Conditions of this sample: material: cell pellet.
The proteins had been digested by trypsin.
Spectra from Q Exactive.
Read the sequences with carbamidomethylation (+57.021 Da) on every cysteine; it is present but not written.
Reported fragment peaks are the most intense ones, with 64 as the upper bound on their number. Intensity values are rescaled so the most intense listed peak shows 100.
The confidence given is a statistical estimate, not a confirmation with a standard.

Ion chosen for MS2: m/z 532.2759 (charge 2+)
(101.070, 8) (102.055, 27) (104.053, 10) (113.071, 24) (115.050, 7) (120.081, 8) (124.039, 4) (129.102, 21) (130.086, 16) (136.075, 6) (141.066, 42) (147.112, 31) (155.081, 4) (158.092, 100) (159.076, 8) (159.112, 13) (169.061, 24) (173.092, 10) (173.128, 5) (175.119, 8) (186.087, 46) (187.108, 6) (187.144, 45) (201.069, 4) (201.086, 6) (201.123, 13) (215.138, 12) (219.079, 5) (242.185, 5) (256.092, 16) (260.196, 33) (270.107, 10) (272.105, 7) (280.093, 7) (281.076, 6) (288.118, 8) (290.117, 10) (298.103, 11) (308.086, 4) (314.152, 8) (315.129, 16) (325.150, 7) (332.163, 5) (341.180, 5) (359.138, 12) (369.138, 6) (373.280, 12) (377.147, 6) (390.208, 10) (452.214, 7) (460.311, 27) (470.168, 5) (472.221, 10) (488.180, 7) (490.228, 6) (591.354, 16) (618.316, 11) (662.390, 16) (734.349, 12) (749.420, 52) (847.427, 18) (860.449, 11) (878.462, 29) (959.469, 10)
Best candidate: NAESAMSLLK
Estimated confidence: 99%
Close rivals: none close
Modifications: none | Monoisotopic mass: 1062.5379 Da | Intensity explained: 68% | Bonds covered: 8 of 9 | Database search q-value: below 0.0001
Interpreted peaks: 102.055 [imm E] | 104.053 [imm M] | 129.102 [y1-H2O] | 130.086 [y1-NH3] | 141.066 [internal SA-H2O] | 147.112 [y1] | 158.092 [a2] | 159.076 [internal SA] | 169.061 [b2-NH3] | 173.092 [internal AE-CO] | 173.128 [internal SL-CO] | 186.087 [b2] | 201.069 [internal MS-H2O] | 201.086 [internal AE] | 201.123 [internal SL] | 219.079 [internal MS] | 242.185 [y2-H2O] | 260.196 [y2] | 270.107 [internal AES-H2O] | 272.105 [internal SAM-H2O] | 288.118 [internal AES] | 290.117 [internal SAM] | 298.103 [b3-NH3] | 314.152 [internal MSL-H2O] | 315.129 [b3] | 332.163 [internal MSL] | 373.280 [y3] | 377.147 [internal SAMS] | 460.311 [y4] | 591.354 [y5] | 662.390 [y6] | 749.420 [y7] | 860.449 [y8-H2O] | 878.462 [y8]